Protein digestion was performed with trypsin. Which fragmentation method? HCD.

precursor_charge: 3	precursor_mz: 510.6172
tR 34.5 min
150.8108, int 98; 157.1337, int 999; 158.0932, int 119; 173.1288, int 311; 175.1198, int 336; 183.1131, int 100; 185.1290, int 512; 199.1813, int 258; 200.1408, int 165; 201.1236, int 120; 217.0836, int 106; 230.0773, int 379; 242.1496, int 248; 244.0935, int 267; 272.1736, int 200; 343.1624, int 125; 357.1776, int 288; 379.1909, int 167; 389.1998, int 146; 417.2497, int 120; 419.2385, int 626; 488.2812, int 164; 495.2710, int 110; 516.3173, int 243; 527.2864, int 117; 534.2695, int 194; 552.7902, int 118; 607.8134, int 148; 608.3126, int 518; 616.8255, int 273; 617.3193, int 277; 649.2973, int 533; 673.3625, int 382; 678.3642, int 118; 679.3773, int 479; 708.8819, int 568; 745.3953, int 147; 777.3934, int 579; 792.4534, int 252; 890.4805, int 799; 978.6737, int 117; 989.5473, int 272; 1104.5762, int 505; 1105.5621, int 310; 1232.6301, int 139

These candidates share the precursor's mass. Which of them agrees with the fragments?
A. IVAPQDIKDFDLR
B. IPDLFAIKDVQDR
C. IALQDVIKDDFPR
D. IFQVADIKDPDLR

IALQDVIKDDFPR, choice C.

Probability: 99%
Peaks accounted for:
157.1337: a(2)
158.0932: y(1)-NH3
175.1198: y(1)
185.1290: b(2)
242.1496: internal LQ
244.0935: internal QD
272.1736: y(2)
343.1624: internal QDV
357.1776: internal LQD
389.1998: y(6)^2
419.2385: y(3)
495.2710: y(8)^2
534.2695: y(4)
552.7902: y(9)^2
607.8134: y(10)-H2O^2
608.3126: y(10)-NH3^2
616.8255: y(10)^2
649.2973: y(5)
673.3625: y(11)^2
678.3642: b(12)^2
708.8819: y(12)^2
777.3934: y(6)
890.4805: y(7)
989.5473: y(8)
1104.5762: y(9)
1232.6301: y(10)